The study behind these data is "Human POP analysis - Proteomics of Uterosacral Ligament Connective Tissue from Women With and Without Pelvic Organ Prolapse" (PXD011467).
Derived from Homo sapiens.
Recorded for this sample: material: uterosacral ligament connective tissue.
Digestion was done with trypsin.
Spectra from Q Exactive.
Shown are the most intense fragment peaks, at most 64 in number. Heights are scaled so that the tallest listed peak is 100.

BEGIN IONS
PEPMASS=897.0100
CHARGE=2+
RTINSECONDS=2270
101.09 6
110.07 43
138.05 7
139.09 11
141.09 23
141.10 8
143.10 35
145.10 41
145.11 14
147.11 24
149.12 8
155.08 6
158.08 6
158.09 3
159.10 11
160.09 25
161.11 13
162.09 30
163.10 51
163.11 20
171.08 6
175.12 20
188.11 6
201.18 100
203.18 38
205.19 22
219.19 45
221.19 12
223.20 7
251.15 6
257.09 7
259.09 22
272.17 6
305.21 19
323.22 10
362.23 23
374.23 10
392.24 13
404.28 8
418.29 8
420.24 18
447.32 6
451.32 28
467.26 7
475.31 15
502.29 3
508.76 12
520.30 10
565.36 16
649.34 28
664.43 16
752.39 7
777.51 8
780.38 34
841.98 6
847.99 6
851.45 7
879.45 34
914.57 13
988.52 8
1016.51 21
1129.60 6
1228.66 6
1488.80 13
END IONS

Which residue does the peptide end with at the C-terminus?
K, that is, lysine.

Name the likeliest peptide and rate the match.
  (itraq8)-SQEMVHLVNK(itraq8) - confident, 99%

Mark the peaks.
{"451.32": "y1", "565.36": "y2", "664.43": "y3", "777.51": "y4", "914.57": "y5", "392.24": "b1", "520.30": "b2", "649.34": "b3", "780.38": "b4", "879.45": "b5", "1016.51": "b6", "508.76": "b6^2", "1129.60": "b7", "1228.66": "b8", "502.29": "b2-18", "752.39": "a4", "851.45": "a5", "988.52": "a6", "110.07": "immonium H", "305.21": "tag ion"}

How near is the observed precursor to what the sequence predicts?
Error -4.0 ppm vs. calculated m/z 897.0136.

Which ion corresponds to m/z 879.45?
The ion b5 accounts for m/z 879.45: the first 5 residues (SQEMV), charge 1+.

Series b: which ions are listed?
b1, b2, b3, b4, b5, b6, b7 and b8.